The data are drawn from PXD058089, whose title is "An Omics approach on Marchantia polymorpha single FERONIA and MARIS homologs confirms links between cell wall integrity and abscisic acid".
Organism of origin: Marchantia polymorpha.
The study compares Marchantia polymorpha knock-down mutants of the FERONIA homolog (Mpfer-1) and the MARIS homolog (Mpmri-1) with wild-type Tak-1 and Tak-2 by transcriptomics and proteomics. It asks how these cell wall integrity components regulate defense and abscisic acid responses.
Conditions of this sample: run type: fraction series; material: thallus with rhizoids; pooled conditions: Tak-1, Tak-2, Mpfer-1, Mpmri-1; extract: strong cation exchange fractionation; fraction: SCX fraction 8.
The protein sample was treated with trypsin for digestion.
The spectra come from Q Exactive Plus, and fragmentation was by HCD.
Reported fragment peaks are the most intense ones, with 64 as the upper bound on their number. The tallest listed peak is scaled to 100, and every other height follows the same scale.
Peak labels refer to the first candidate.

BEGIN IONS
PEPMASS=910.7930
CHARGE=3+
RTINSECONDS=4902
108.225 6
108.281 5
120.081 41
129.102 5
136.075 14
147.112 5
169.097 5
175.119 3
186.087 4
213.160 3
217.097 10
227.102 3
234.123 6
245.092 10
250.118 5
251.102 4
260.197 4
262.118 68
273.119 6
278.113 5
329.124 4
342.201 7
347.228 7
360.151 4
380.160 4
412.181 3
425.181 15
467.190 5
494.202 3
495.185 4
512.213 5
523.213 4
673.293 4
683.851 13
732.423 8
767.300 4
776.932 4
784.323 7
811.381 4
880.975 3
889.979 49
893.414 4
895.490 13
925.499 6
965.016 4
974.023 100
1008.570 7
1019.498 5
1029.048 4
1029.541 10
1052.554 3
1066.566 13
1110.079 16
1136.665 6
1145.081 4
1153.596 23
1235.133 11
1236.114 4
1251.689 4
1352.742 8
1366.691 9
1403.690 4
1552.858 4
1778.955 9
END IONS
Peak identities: {"147.112": "y1", "260.197": "y2", "347.228": "y3", "732.423": "y7", "895.490": "y8", "1008.570": "y9", "1136.665": "y10", "1251.689": "y11", "1352.742": "y12", "1552.858": "y14", "776.932": "y14(2+)", "1778.955": "y16", "889.979": "y16(2+)", "925.499": "y17(2+)", "974.023": "y18(2+)", "1066.566": "y20(2+)", "1110.079": "y21(2+)", "1153.596": "y22(2+)", "1235.133": "y23(2+)", "262.118": "b2", "425.181": "b3", "512.213": "b4", "784.323": "b7", "129.102": "y1-18", "880.975": "y16-18(2+)", "965.016": "y18-18(2+)", "1029.048": "y19-18(2+)", "1029.541": "y19-17(2+)", "1145.081": "y22-17(2+)", "245.092": "b2-17", "494.202": "b4-18", "495.185": "b4-17", "767.300": "b7-17", "234.123": "a2", "169.097": "internal PA", "186.087": "internal GQ", "227.102": "internal PE", "250.118": "internal NY-28", "251.102": "internal YS", "273.119": "internal SGQ", "278.113": "internal NY", "360.151": "internal SSGQ", "120.081": "imm. F", "136.075": "imm. Y"}
Sequence: FNYSSGQPAPESITDKIYGNTLSIK (99%)
Modified residues: none
Calculated monoisotopic mass: 2729.3548 Da
Error: +0.9 ppm
Bonds covered: 17 of 24
Protein's organism: Marchantia polymorpha
Residues the ladder does not order: F1-N2, G6-Q7, P10-E11, S12-I13, G19-L22